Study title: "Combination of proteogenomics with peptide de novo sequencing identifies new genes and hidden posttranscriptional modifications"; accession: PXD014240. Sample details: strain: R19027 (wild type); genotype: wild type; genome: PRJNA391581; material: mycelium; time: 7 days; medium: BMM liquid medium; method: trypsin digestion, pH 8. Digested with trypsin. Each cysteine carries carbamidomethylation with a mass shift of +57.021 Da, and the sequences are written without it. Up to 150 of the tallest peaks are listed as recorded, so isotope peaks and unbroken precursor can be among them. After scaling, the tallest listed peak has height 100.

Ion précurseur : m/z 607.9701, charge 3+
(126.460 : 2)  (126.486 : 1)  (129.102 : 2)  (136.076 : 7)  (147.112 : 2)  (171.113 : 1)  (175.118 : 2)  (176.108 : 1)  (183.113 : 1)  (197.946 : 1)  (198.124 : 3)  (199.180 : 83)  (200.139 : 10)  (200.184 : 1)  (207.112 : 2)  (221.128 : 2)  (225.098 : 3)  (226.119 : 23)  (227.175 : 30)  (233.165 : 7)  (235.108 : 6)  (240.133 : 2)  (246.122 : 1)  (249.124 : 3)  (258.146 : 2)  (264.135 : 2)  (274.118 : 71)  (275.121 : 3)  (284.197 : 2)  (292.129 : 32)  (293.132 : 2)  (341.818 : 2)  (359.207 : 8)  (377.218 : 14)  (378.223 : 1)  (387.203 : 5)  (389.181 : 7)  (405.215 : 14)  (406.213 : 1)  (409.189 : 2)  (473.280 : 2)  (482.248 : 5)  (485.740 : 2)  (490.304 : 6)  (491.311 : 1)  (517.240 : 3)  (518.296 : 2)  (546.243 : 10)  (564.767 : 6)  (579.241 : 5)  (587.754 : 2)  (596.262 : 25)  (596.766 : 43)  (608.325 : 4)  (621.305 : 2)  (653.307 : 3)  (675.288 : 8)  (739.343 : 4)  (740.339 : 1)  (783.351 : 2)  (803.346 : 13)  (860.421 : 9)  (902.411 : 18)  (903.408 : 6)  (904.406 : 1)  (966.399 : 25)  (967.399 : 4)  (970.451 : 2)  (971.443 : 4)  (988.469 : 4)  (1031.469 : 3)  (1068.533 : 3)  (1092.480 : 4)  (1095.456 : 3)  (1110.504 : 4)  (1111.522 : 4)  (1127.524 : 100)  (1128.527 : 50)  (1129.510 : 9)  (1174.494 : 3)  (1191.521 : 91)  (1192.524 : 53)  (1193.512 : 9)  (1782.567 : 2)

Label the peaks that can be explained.
136.076 -> imm(Y), 175.118 -> y1, 199.180 -> a2, 200.184 -> a2 isotope, 227.175 -> b2, 240.133 -> internal LGS-H2O, 258.146 -> internal LGS, 274.118 -> internal GSF-H2O, 275.121 -> internal GSF-H2O isotope, 284.197 -> b3, 292.129 -> internal GSF, 293.132 -> internal GSF isotope, 389.181 -> internal PQY, 405.215 -> internal LGSF, 409.189 -> y3, 482.248 -> y4-CH4SO, 490.304 -> a5, 491.311 -> a5 isotope, 517.240 -> internal PQYQ, 518.296 -> b5, 546.243 -> y4, 587.754 -> y9-NH3 2+, 596.262 -> y9 2+, 675.288 -> y5, 739.343 -> y6-CH4SO, 803.346 -> y6, 902.411 -> y7-CH4SO, 903.408 -> y7-CH4SO isotope, 904.406 -> y7-CH4SO 2nd isotope, 966.399 -> y7, 967.399 -> y7 isotope, 1127.524 -> y9-CH4SO, 1128.527 -> y9-CH4SO isotope, 1174.494 -> y9-NH3, 1191.521 -> y9, 1192.524 -> y9 isotope

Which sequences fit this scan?
ILGSFIPQYQEHM[Oxidation]SR
Confidence in the match: 99%

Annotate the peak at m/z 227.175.
m/z 227.175 is identified as b2, representing the first 2 residues (IL), charge 1+.

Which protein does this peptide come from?
Phosphoribosylaminoimidazole carboxylase (SMACR_02914, A0A8S9A0F3), residues 585 to 599.

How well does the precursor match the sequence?
The m/z should be 607.9699 in theory, so the error is +0.3 ppm.